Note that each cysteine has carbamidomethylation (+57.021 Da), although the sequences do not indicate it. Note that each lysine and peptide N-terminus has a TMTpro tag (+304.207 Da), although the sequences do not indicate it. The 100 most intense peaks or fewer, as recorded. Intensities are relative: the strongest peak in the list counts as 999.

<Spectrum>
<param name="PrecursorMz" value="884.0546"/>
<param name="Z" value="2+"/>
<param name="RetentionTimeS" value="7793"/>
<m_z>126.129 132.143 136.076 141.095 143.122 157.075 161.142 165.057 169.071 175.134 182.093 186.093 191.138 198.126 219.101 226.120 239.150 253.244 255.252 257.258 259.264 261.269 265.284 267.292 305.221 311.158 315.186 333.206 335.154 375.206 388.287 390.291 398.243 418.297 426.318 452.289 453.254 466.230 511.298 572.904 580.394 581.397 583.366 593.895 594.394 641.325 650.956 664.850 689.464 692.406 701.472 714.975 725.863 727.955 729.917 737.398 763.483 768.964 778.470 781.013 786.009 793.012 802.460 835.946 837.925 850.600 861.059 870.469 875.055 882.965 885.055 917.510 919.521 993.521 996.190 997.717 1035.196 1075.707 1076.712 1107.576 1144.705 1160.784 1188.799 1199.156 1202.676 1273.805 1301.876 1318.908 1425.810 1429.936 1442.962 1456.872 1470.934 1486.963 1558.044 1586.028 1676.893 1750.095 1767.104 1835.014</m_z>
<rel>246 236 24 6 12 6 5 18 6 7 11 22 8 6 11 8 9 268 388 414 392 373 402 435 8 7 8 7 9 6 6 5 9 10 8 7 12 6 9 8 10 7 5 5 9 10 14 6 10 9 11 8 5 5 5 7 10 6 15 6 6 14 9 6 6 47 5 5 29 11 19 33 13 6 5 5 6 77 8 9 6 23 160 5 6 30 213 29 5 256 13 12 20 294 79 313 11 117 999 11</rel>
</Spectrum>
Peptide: LKPQLLQGVY, confident, 99%
Mods: only the fixed ones
Elemental formula: C71[13C]14H141N15[15N]4O20
Calculated monoisotopic mass: 1766.0951 Da
Backbone bonds with an ion: 8 of 9
Protein: RNA helicase (LOC100766941, G3IG24)
Termini: one end was not made by the enzyme
Order not shown by the fragments: P3-Q4
Peaks accounted for:
precursor 1767.10
b9 1586.03
b8 1486.96
b7 1429.94
tag reporter 126.13
tag reporter 132.14
b6 1301.88
b5 1188.80
b4 1075.71
b2 850.60
y8 917.51
precursor-H2O^2 875.06
Y immonium 136.08
b1 418.30
y6 692.41
b4 13C 1076.71
int(PQLL) 452.29
y4 466.23

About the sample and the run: Sampled organism(s): Cricetulus griseus. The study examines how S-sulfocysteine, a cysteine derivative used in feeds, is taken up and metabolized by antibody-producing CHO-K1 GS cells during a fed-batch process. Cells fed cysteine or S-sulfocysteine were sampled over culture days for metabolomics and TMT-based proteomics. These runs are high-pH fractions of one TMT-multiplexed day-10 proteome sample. Recorded for this sample: run type: fraction series; strain: CHO-K1 GS; material: cells; extract: tryptic peptides, high pH reversed-phase fraction; fraction: fraction 4. The protease here was trypsin. Data were collected on timsTOF Pro.